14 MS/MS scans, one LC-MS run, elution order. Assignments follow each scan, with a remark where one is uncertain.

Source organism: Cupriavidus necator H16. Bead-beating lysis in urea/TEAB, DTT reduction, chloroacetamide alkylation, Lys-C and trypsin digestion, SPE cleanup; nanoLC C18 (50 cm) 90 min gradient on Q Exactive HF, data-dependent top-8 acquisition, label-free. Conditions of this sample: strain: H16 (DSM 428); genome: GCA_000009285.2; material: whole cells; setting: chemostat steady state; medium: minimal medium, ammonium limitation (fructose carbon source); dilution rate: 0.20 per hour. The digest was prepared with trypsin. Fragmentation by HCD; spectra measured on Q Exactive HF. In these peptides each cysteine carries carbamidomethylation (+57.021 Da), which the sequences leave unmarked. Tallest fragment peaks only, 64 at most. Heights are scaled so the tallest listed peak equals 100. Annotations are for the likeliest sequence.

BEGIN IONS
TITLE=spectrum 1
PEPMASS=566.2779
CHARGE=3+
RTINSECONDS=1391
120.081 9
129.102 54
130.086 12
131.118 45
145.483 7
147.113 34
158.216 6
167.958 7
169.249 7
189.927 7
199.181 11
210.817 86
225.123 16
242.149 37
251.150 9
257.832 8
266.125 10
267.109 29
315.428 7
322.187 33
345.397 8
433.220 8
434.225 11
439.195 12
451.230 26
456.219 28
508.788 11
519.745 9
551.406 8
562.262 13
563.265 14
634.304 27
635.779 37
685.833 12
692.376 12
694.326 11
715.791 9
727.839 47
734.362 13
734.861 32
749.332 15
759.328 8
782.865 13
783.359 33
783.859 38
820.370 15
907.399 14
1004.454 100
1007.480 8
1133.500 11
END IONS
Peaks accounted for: 147.113 y1 +K, 434.225 y4 +ESA, 563.265 y5 +E, 634.304 y6 +A, 749.332 y7 +D, 820.370 y8 +A, 907.399 y9 +S, 1004.454 y10 +P, 1133.500 y11 +E, 635.779 y12++ +H, 727.839 y14++ +AL, 242.149 b2 +LQ, 692.376 b6, 129.102 y1-H2O, 130.086 y1-NH3, 782.865 y15-H2O++, 783.359 y15-NH3++, 225.123 b2-NH3, 251.150 int. LH, 267.109 int. HE, 322.187 int. ALH, 451.230 int. ALHE, 783.859 y15-NH3++ isotope
Rank 1: LQALHEPSADAEESAK isolated at M+1
Assignment confidence: 0.99
Mods: none | Chemical formula: C71H114N20O28 | Species: Cupriavidus necator | Order not fixed by the main ion series: L1-Q2, A3-L4, E13-A15

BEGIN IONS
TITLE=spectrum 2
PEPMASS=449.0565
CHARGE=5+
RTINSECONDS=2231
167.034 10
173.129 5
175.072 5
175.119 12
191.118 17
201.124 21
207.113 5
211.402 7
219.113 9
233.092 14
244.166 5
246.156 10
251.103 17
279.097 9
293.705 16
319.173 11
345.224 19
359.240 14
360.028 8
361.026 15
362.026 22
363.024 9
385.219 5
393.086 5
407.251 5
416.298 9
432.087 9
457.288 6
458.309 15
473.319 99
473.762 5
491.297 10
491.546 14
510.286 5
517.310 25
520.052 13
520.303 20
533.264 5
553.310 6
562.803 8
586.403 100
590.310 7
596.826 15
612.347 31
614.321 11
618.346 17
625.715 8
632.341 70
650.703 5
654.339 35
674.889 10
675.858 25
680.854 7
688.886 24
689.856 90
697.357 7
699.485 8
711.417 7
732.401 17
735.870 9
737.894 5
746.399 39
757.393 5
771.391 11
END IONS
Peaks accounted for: 416.298 y3 +LRK, 473.319 y4 +G, 586.403 y5 +L, 293.705 y5++, 699.485 y6 +I, 625.715 y16+++, 279.097 b2 +YD, 735.870 b12++, 771.391 b13++ +A, 251.103 a2, 385.219 int. LDR
Rank 1: YDSLDRPLRPEQAILGLRK isolated at M+1
Assignment confidence: 0.90
Mods: none | Chemical formula: C99H166N30O29 | Species: Cupriavidus necator | Order not fixed by the main ion series: Y1-D2, L4-Q12, L17-K19

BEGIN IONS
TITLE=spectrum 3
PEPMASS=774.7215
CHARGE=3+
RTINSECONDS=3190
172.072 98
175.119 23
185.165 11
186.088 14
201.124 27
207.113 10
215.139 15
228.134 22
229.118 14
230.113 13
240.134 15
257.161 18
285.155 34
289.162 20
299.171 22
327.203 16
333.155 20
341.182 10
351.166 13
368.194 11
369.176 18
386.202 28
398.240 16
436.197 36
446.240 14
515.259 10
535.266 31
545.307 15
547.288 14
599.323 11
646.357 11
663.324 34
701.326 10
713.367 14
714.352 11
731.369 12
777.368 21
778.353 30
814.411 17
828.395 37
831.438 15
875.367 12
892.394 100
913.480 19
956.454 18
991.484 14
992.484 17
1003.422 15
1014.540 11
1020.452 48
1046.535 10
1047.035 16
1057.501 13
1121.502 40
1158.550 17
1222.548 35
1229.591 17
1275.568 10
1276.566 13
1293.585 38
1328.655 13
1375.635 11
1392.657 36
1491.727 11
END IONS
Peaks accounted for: 175.119 y1 +R, 289.162 y2 +N, 436.197 y3 +M(+15.99), 535.266 y4 +V, 663.324 y5 +Q, 778.353 y6 +N(+0.98), 892.394 y7 +N, 1020.452 y8 +Q, 1121.502 y9 +T, 1222.548 y10 +T, 1293.585 y11 +A, 1392.657 y12 +V, 1491.727 y13 +V, 172.072 b2 +GN, 285.155 b3 +I, 386.202 b4 +T, 831.438 b8, 599.323 y5-CH4SO, 714.352 y6-CH4SO, 828.395 y7-CH4SO, 875.367 y7-NH3, 956.454 y8-CH4SO, 1003.422 y8-NH3, 1057.501 y9-CH4SO, 1158.550 y10-CH4SO, 1229.591 y11-CH4SO, 1275.568 y11-H2O, 1276.566 y11-NH3, 1328.655 y12-CH4SO, 1375.635 y12-NH3, 368.194 b4-H2O, 369.176 b4-NH3, 515.259 b5-H2O, 701.326 b7-NH3, 814.411 b8-NH3, 913.480 b9-NH3, 257.161 a3, 186.088 int. AN, 215.139 int. IT, 228.134 int. NI, 230.113 int. TQ, 299.171 int. ANL, 327.203 int. NLV, 333.155 int. FAN, 398.240 int. ANLV, 446.240 int. FANL
Rank 1: GNITFANLVVATTQNN(+0.98)QVM(+15.99)NR
Assignment confidence: 0.60
Lower-ranked matches: GNITFANLVVATTQN(+0.98)NQVM(+15.99)NR, probability 0.40
Species: Cupriavidus necator

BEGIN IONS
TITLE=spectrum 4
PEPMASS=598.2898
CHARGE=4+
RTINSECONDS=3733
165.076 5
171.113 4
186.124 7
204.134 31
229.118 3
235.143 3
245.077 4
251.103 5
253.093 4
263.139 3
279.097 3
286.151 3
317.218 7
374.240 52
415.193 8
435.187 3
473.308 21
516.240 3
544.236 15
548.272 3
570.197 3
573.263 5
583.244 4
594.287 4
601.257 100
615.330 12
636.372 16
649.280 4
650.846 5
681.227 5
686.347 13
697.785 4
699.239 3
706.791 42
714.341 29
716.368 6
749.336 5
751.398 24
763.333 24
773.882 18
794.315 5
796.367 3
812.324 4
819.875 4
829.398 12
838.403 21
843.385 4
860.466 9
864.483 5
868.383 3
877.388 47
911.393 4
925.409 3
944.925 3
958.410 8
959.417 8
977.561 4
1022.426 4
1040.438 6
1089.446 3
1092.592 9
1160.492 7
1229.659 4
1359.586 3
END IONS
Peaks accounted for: 204.134 y2 +GK, 317.218 y3 +I, 374.240 y4 +G, 473.308 y5 +V, 636.372 y6 +Y, 751.398 y7 +D, 864.483 y8 +L, 977.561 y9 +L, 1092.592 y10 +D, 1229.659 y11 +H, 615.330 y11++, 650.846 y12++ +A, 716.368 y13++ +M, 773.882 y14++ +D, 838.403 y15++ +E, 286.151 b2 +RE, 415.193 b3 +E, 544.236 b4 +E, 601.257 b5 +G, 714.341 b6 +I, 843.385 b7 +E, 958.410 b8 +D, 1089.446 b9 +M, 1160.492 b10 +A, 649.280 b11++ +H, 706.791 b12++ +D, 763.333 b13++ +L, 819.875 b14++ +L, 877.388 b15++ +D, 186.124 y2-H2O, 829.398 y15-H2O++, 583.244 b5-H2O, 697.785 b12-H2O++, 868.383 b15-H2O++, 516.240 a4, 573.263 a5, 686.347 a6, 171.113 int. GI, 229.118 int. DL, 235.143 int. YV-CO, 245.077 int. ED, 251.103 int. DY-CO, 253.093 int. HD, 263.139 int. YV, 279.097 int. DY, 435.187 int. DYVG, 959.417 b8 isotope
Rank 1: REEEGIEDMAHDLLDYVGIGK isolated at M+1
Assignment confidence: 0.99
Mods: none | Chemical formula: C102H161N27O37S | Species: Cupriavidus necator | Order not fixed by the main ion series: R1-E2, G20-K21

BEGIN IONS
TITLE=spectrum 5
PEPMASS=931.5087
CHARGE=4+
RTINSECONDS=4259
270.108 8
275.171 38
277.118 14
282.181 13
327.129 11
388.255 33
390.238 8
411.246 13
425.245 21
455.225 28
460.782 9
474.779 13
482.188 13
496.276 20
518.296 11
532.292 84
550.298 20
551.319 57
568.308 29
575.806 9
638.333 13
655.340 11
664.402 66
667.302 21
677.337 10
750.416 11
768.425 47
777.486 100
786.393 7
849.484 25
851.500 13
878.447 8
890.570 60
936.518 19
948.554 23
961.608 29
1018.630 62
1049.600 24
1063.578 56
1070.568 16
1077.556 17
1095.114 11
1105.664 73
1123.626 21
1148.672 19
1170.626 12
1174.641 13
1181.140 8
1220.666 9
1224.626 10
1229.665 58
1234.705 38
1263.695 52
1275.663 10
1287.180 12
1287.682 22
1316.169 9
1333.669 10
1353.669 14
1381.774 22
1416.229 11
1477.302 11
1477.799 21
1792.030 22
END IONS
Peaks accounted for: 275.171 y3 +AGK, 388.255 y4 +L, 551.319 y5 +Y, 664.402 y6 +L, 777.486 y7 +L, 890.570 y8 +I, 961.608 y9 +A, 1018.630 y10 +G, 1105.664 y11 +S, 1234.705 y12 +E, 1381.774 y13 +F, 1792.030 y17, 1095.114 y21++, 1123.626 y22++ +G, 1181.140 y23++ +D, 1229.665 y24++ +P, 1287.180 y25++ +D, 1477.302 y29++, 655.340 b6, 768.425 b7 +I, 936.518 b9 +PA, 1049.600 b10 +I, 1148.672 b11 +V, 1263.695 b12 +D, 1070.568 b21++, 1170.626 b23++ +SL, 1416.229 b28++, 1220.666 y24-H2O++, 750.416 b7-H2O, 270.108 int. PDG, 277.118 int. FE, 282.181 int. IPA, 327.129 int. PNN(+0.98), 390.238 int. LLY, 455.225 int. PNN(+0.98)K, 482.188 int. PDGPD, 496.276 int. PAIVD, 568.308 int. PNN(+0.98)KI, 1287.682 y25++ isotope, 1477.799 y29++ isotope
Rank 1: ISPNN(+0.98)KIPAIVDPDGPDGKPISLFESGAILLYLAGK isolated at M+2
Assignment confidence: 0.45
Lower-ranked matches: ISPN(+0.98)NKIPAIVDPDGPDGKPISLFESGAILLYLAGK isolated at M+2, probability 0.45
Species: Cupriavidus necator

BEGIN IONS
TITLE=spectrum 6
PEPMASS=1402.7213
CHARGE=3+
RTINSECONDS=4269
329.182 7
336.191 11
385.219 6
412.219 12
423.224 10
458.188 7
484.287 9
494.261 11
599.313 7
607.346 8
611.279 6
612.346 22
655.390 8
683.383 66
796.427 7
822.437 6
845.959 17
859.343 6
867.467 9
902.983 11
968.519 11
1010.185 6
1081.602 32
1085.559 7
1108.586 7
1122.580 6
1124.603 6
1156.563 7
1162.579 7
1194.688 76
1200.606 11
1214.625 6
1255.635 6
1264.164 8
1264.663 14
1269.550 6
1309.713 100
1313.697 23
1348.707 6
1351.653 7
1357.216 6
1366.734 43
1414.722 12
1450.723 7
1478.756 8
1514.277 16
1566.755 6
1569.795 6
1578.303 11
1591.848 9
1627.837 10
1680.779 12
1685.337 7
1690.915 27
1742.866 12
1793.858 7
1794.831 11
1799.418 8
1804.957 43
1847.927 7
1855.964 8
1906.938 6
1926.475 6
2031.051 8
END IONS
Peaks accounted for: 336.191 y3 +LGF, 423.224 y4 +S, 494.261 y5 +A, 607.346 y6 +L, 1200.606 y23++, 385.219 b3 +RVE, 484.287 b4 +V, 612.346 b5 +Q, 683.383 b6 +A, 867.467 b8 +PS, 968.519 b9 +T, 1081.602 b10 +L, 1194.688 b11 +L, 1309.713 b12 +N(+0.98), 1366.734 b13 +G, 1591.848 b15 +PQ, 796.427 b15++, 1690.915 b16 +V, 845.959 b16++, 1804.957 b17 +N, 902.983 b17++, 2031.051 b19 +PE, 1108.586 b21++ +GK, 1214.625 b23++ +PD, 1264.164 b24++ +V, 1313.697 b25++ +V, 1357.216 b26++ +S, 1414.722 b27++ +D, 1478.756 b28++ +Q, 1514.277 b29++ +A, 1578.303 b30++ +Q, 1627.837 b31++ +V, 1685.337 b32++ +D, 1742.866 b33++ +D, 1799.418 b34++ +L, 1855.964 b35++ +L, 1569.795 b30-NH3++, 1926.475 b37-NH3++, 655.390 a6, 329.182 int. ASLG, 412.219 int. PEGK, 458.188 int. QVDD, 1264.663 b24++ isotope
Rank 1: RVEVQAPSTLLN(+0.98)GPQVNPEGKPDVVSDQAQVDDLLASLGF isolated at M+2
Assignment confidence: 0.90
Mods: deamidation on N12 | Chemical formula: C183H295N49O64 | Species: Cupriavidus necator | Order not fixed by the main ion series: R1-E3, P7-S8, P14-Q15, P18-E19, G20-K21, P22-D23, L38-F40

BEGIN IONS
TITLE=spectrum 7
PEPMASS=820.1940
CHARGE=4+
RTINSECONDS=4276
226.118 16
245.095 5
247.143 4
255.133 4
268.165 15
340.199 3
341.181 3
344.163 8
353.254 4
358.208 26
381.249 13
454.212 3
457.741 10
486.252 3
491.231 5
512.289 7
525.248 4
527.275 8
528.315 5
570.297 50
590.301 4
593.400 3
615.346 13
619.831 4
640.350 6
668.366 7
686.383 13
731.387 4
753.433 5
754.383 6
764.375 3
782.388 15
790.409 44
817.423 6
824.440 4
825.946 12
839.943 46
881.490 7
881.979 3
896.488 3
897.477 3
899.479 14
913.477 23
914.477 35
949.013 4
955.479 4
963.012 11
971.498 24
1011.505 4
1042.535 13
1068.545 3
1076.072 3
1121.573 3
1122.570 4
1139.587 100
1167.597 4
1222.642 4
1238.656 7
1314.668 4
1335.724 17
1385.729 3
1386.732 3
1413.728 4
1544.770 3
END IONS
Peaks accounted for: 358.208 y3 +PNK, 528.315 y5 +GL, 615.346 y6 +S, 686.383 y7 +A, 817.423 y8 +M, 914.477 y9 +P, 457.741 y9++, 971.498 y10 +G, 486.252 y10++, 1042.535 y11 +A, 1139.587 y12 +P, 570.297 y12++, 1238.656 y13 +V, 619.831 y13++, 1385.729 y14 +F, 593.400 b6, 896.488 b17++, 340.199 y3-H2O, 341.181 y3-NH3, 668.366 y7-H2O, 1121.573 y12-H2O, 1122.570 y12-NH3, 226.118 int. PAG, 247.143 int. VF, 268.165 int. PGL, 381.249 int. PGLL, 454.212 int. PAGPM, 525.248 int. PAGPMA, 1386.732 y14 isotope
Rank 1: IVPGLLM(+15.99)GALQFGHLPMVFVPAGPMASGLPNK isolated at M+2
Assignment confidence: 0.55
Lower-ranked matches: IVPGLLMGALQFGHLPM(+15.99)VFVPAGPMASGLPNK isolated at M+2, probability 0.30
Species: Cupriavidus necator

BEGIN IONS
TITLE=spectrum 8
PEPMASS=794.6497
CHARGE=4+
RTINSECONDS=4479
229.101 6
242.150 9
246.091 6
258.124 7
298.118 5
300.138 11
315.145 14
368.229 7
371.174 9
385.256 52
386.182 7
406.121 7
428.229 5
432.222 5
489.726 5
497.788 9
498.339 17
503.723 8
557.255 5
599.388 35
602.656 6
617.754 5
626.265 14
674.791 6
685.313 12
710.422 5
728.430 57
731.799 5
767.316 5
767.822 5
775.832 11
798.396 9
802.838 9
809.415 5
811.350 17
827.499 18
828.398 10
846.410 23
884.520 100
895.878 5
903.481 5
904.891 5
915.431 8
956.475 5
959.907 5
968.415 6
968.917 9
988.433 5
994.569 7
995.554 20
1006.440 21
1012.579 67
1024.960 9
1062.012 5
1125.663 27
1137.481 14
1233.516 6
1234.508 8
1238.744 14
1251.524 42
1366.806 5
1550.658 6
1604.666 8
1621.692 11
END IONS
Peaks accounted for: 385.256 y3 +PLR, 498.339 y4 +L, 599.388 y5 +T, 728.430 y6 +E, 827.499 y7 +V, 884.520 y8 +G, 1012.579 y9 +Q, 1125.663 y10 +L, 1238.744 y11 +L, 1366.806 y12 +Q, 846.410 b8, 1006.440 b9 +C, 503.723 b9++, 1137.481 b10 +M, 1251.524 b11 +N, 626.265 b11++, 674.791 b12++ +P, 1550.658 b14 +MA, 775.832 b14++, 1621.692 b15 +A, 811.350 b15++, 968.415 b17++ +WQ, 1024.960 b18++ +L, 368.229 y3-NH3, 710.422 y6-H2O, 994.569 y9-H2O, 995.554 y9-NH3, 497.788 y9-H2O++, 828.398 b8-H2O, 988.433 b9-H2O, 1233.516 b11-H2O, 1234.508 b11-NH3, 617.754 b11-NH3++, 731.799 b13-NH3++, 767.316 b14-NH3++, 1604.666 b15-NH3, 802.838 b15-NH3++, 895.878 b16-NH3++, 959.907 b17-NH3++, 229.101 int. PM, 242.150 int. QL, 246.091 int. MN, 258.124 int. AW, 300.138 int. PMA, 315.145 int. WQ, 371.174 int. PMAA, 386.182 int. AWQ, 406.121 int. CMN, 428.229 int. WQL, 557.255 int. PMAAW, 685.313 int. PMAAWQ, 767.822 b14-NH3++ isotope, 968.917 b17++ isotope
Rank 1: EGLRDFGACMNPMAAWQLLQGVETLPLR isolated at M+2
Assignment confidence: 0.99
Mods: only the fixed ones | Chemical formula: C139H221N39O40S3 | Species: Cupriavidus necator | Order not fixed by the main ion series: E1-A8, M13-A14, P26-R28

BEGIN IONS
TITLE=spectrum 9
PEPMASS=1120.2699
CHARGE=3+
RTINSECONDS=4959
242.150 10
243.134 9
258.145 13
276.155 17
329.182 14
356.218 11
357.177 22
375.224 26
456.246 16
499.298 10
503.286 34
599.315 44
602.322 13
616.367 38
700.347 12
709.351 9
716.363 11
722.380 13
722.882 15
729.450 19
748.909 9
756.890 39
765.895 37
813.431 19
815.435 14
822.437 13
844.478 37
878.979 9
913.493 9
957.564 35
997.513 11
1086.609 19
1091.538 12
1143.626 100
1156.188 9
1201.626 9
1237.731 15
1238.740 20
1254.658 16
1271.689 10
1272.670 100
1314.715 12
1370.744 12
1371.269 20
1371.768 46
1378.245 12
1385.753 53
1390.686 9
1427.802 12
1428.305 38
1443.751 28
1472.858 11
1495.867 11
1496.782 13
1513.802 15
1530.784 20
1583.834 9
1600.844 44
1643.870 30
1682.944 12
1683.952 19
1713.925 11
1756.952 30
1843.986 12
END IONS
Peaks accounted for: 276.155 y2 +EK, 375.224 y3 +V, 503.286 y4 +Q, 616.367 y5 +L, 729.450 y6 +I, 844.478 y7 +D, 957.564 y8 +I, 1086.609 y9 +E, 1143.626 y10 +G, 1272.670 y11 +E, 1385.753 y12 +L, 1513.802 y13 +Q, 1600.844 y14 +S, 1713.925 y15 +L, 1271.689 y22++, 1378.245 y24++ +NV, 356.218 b3 +ILE, 602.322 b5 +M(+15.99)V, 716.363 b6 +N, 815.435 b7 +V, 1201.626 b10 +TER, 1314.715 b11 +L, 1443.751 b12 +E, 722.380 b12++, 1530.784 b13 +S, 765.895 b13++, 1643.870 b14 +L, 822.437 b14++, 1756.952 b15 +L, 878.979 b15++, 1843.986 b16 +S, 258.145 y2-H2O, 1254.658 y11-H2O, 1496.782 y13-NH3, 756.890 b13-H2O++, 813.431 b14-H2O++, 913.493 b16-H2O++, 242.150 int. QL, 243.134 int. LE, 329.182 int. LSQ, 357.177 int. QVE, 722.882 b12++ isotope
Rank 1: ILEM(+15.99)VNVTERLESLLSQLEGEIDILQVEK isolated at M+2
Assignment confidence: 0.99
Mods: oxidation on M4 | Chemical formula: C146H250N36O51S | Species: Cupriavidus necator | Order not fixed by the main ion series: I1-E3, M4-V5, T8-R10, E28-K29

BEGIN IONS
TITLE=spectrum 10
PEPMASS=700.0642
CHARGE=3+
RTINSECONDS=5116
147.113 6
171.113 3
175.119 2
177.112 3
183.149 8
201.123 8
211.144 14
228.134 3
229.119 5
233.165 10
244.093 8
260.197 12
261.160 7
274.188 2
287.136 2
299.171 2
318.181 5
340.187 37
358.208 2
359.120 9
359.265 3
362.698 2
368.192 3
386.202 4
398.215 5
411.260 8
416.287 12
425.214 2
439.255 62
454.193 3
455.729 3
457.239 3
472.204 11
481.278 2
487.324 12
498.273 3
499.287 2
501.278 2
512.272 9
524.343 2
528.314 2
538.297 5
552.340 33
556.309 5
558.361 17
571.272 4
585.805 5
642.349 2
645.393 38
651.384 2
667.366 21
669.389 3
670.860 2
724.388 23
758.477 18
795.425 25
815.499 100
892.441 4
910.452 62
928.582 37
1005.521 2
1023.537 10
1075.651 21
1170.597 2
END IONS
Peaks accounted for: 147.113 y1 +K, 260.197 y2 +L, 359.265 y3 +V, 416.287 y4 +G, 487.324 y5 +A, 558.361 y6 +A, 645.393 y7 +S, 758.477 y8 +L, 815.499 y9 +G, 928.582 y10 +L, 1075.651 y11 +F, 211.144 b2 +(+26.02)-LA, 340.187 b3 +E, 439.255 b4 +V, 552.340 b5 +I, 667.366 b6 +D, 724.388 b7 +G, 795.425 b8 +A, 910.452 b9 +D, 1023.537 b10 +I, 1170.597 b11 +F, 892.441 b9-H2O, 1005.521 b10-H2O, 183.149 a2, 411.260 a4, 524.343 a5, 171.113 int. LG, 201.123 int. LS, 228.134 int. AGV, 229.119 int. EV, 233.165 int. IF-CO, 244.093 int. DGA, 261.160 int. IF, 287.136 int. SAAG, 299.171 int. AAGV, 318.181 int. FLG, 359.120 int. DGAD
Rank 1: (+26.02)-LAEVIDGADIFLGLSAAGVLK
Assignment confidence: 0.85
Mods: an acetaldehyde adduct on the N-terminus | Species: Cupriavidus necator | Order not fixed by the main ion series: L1-A2

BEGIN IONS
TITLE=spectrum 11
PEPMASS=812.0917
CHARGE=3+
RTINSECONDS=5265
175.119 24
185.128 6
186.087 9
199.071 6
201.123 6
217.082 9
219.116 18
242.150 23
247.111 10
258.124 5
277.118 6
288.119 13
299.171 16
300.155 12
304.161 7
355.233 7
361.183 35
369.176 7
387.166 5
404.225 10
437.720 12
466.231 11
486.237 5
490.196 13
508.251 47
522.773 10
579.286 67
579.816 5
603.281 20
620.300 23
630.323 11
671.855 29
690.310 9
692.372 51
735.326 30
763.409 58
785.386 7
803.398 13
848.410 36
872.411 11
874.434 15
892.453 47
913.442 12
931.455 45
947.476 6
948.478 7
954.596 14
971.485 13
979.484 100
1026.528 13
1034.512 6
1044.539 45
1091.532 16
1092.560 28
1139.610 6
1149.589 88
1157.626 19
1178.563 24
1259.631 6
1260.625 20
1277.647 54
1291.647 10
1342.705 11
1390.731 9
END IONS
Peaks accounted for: 175.119 y1 +R, 304.161 y2 +E, 361.183 y3 +G, 508.251 y4 +F, 579.286 y5 +A, 692.372 y6 +I, 763.409 y7 +A, 892.453 y8 +E, 979.484 y9 +S, 1092.560 y10 +L, 1149.589 y11 +G, 1277.647 y12 +Q, 1390.731 y13 +I, 247.111 b2 +M(+15.99)V, 490.196 b4 +N(+0.98)Q, 603.281 b5 +I, 690.310 b6 +S, 803.398 b7 +I, 874.434 b8 +A, 931.455 b9 +G, 1044.539 b10 +L, 1157.626 b11 +I, 1342.705 b13 +QG, 437.720 y8-H2O++, 1259.631 y12-H2O, 1260.625 y12-NH3, 630.323 y12-H2O++, 785.386 b7-H2O, 913.442 b9-H2O, 1026.528 b10-H2O, 1139.610 b11-H2O, 219.116 a2, 185.128 int. IA, 186.087 int. QG, 199.071 int. SE-H2O, 201.123 int. IS, 217.082 int. SE, 242.150 int. QI, 288.119 int. SEA, 299.171 int. IQG, 355.233 int. LIQ
Rank 1: M(+15.99)VN(+0.98)QISIAGLIQGLSEAIAFGER
Assignment confidence: 0.90
Lower-ranked matches: M(+15.99)VNQ(+0.98)ISIAGLIQGLSEAIAFGER, probability 0.10
Mods: oxidation on M1 and deamidation on N3 | Chemical formula: C106H176N28O35S | Species: Cupriavidus necator | Order not fixed by the main ion series: M1-V2, N3-Q4

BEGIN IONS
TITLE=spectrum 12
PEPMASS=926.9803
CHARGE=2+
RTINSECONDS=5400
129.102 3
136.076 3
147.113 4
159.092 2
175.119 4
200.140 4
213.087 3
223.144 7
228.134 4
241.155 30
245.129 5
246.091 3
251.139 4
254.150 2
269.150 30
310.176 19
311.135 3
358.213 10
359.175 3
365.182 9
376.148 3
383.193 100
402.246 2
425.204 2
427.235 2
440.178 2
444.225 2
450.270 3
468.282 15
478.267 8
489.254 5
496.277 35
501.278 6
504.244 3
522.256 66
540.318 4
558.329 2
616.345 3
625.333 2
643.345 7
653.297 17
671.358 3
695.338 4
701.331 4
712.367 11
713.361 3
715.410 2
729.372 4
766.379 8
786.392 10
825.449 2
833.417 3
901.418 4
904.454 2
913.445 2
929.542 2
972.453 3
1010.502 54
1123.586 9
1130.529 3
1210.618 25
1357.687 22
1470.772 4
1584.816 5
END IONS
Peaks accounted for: 147.113 y1 +K, 310.176 y2 +Y, 425.204 y3 +D, 522.256 y4 +P, 653.297 y5 +M, 766.379 y6 +L, 913.445 y7 +F, 1010.502 y8 +P, 1123.586 y9 +L, 1210.618 y10 +S, 1357.687 y11 +F, 1470.772 y12 +L, 1584.816 y13 +N, 269.150 b2 +(+26.02)-EL, 383.193 b3 +N, 496.277 b4 +L, 643.345 b5 +F, 129.102 y1-H2O, 504.244 y4-H2O, 251.139 b2-H2O, 365.182 b3-H2O, 478.267 b4-H2O, 625.333 b5-H2O, 712.367 b6-H2O, 825.449 b7-H2O, 241.155 a2, 468.282 a4, 200.140 int. LN-CO, 213.087 int. PD, 228.134 int. LN, 245.129 int. PF, 358.213 int. LPF, 376.148 int. PDY, 489.254 int. PFLM, 701.331 int. PFLMPD, 136.076 immonium Y
Rank 1: (+26.02)-ELNLFSLPFLMPDYK
Assignment confidence: 0.85
Mods: an acetaldehyde adduct on the N-terminus | Species: Cupriavidus necator | Order not fixed by the main ion series: E1-L2

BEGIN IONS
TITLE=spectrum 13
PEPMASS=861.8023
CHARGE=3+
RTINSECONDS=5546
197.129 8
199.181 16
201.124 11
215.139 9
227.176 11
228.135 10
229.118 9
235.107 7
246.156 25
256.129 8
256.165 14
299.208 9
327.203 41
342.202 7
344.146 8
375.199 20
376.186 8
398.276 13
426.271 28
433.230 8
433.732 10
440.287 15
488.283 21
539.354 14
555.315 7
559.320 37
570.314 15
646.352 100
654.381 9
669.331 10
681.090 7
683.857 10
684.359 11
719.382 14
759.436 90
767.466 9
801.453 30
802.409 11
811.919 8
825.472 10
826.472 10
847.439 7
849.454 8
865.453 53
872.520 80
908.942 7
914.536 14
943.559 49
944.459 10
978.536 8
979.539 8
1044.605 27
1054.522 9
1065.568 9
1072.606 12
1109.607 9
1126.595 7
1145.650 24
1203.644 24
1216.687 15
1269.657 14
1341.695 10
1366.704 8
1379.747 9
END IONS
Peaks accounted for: 246.156 y2 +AR, 375.199 y3 +E, 488.283 y4 +L, 559.320 y5 +A, 646.352 y6 +S, 759.436 y7 +L, 872.520 y8 +I, 943.559 y9 +A, 1044.605 y10 +T, 1145.650 y11 +T, 1216.687 y12 +A, 1379.747 y13 +Y, 256.165 b3 +VGV, 327.203 b4 +A, 426.271 b5 +V, 539.354 b6 +I, 654.381 b7 +D, 767.466 b8 +L, 914.536 b9 +F, 1072.606 b11 +TG, 1203.644 b12 +M, 1366.704 b13 +Y, 299.208 a4, 398.276 a5, 199.181 int. IL-CO, 201.124 int. LS, 227.176 int. IL, 228.135 int. GVA, 229.118 int. ID, 235.107 int. YA, 342.202 int. IDL, 376.186 int. DLF
Rank 1: VGVAVIDLFTGMYATTAILSALEAR isolated at M+1
Assignment confidence: 0.99
Mods: none | Chemical formula: C117H192N28O35S | Species: Cupriavidus necator | Order not fixed by the main ion series: V1-V3, T10-G11, A24-R25

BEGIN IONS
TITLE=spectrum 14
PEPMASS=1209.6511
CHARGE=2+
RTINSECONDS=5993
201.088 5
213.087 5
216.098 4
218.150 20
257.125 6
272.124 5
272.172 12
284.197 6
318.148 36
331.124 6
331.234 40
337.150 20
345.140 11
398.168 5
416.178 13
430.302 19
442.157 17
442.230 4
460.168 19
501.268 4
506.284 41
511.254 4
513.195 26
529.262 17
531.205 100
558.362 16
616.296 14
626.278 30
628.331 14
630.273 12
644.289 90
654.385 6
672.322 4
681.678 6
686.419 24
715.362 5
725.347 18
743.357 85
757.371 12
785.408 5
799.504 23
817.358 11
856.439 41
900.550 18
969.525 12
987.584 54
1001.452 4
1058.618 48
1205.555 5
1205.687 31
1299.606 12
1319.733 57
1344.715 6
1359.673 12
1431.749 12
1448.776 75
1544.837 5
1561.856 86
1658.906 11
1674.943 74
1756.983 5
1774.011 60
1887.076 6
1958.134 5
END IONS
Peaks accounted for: 218.150 y2 +AK, 331.234 y3 +L, 430.302 y4 +V, 558.362 y5 +Q, 686.419 y6 +Q, 799.504 y7 +L, 900.550 y8 +T, 987.584 y9 +S, 1058.618 y10 +A, 1205.687 y11 +F, 1319.733 y12 +N, 1448.776 y13 +E, 1561.856 y14 +L, 1674.943 y15 +I, 1774.011 y16 +V, 1958.134 y18 +AI, 331.124 b4, 460.168 b5 +E, 531.205 b6 +A, 644.289 b7 +I, 743.357 b8 +V, 856.439 b9 +I, 969.525 b10 +L, 1359.673 b13 +ENF, 1431.749 y13-NH3, 1544.837 y14-NH3, 1756.983 y16-NH3, 442.157 b5-H2O, 513.195 b6-H2O, 626.278 b7-H2O, 725.347 b8-H2O, 616.296 a7, 715.362 a8, 201.088 int. AE, 216.098 int. SGA, 257.125 int. QQ, 272.124 int. AEA, 284.197 int. AIV, 345.140 int. SGAE
Rank 1: DSGAEAIVILENFASTLQQVLAK isolated at M+1
Assignment confidence: 0.99
Mods: none | Chemical formula: C107H177N27O36 | Species: Cupriavidus necator | Order not fixed by the main ion series: D1-A4, A22-K23